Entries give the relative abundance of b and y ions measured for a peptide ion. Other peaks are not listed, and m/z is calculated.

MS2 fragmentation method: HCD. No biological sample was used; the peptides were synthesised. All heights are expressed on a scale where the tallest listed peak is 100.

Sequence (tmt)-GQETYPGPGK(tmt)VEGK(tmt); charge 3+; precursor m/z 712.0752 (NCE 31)
287.192; 5% (b1),
376.276; 4% (y1),
415.250; 7% (b2),
433.297; 17% (y2),
509.837; 6% (y5^2),
544.293; 16% (b3),
562.340; 16% (y3),
586.874; 25% (y7^2),
645.341; 20% (b4),
661.408; 16% (y4),
663.911; 100% (y9^2),
737.409; 27% (b10^2),
745.443; 16% (y10^2),
786.943; 19% (b11^2),
795.966; 17% (y11^2),
808.404; 44% (b5),
851.464; 25% (b12^2),
860.488; 8% (y12^2),
924.517; 6% (y13^2),
962.478; 11% (b7),
1018.666; 2% (y5),
1075.688; 2% (y6),
1116.552; 2% (b9),
1229.762; 4% (y8),
1326.815; 9% (y9)

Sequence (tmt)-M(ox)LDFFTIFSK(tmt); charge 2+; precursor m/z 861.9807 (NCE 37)
376.276; 57% (y1),
377.206; 31% (b1),
463.308; 74% (y2),
490.290; 8% (b2),
605.317; 27% (b3),
610.376; 100% (y3),
723.460; 47% (y4),
752.385; 10% (b4),
824.508; 53% (y5),
899.453; 7% (b5),
971.576; 34% (y6),
1000.501; 7% (b6),
1113.585; 4% (b7),
1118.645; 54% (y7),
1233.672; 19% (y8),
1260.654; 2% (b8),
1346.756; 16% (y9)

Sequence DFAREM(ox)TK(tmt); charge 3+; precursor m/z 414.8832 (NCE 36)
263.103; 12% (b2),
376.276; 85% (y1),
455.255; 15% (y5^2),
477.323; 44% (y2),
490.241; 3% (b4),
490.773; 100% (y6^2),
564.308; 3% (y7^2),
619.283; 3% (b5),
624.359; 3% (y3),
753.401; 3% (y4)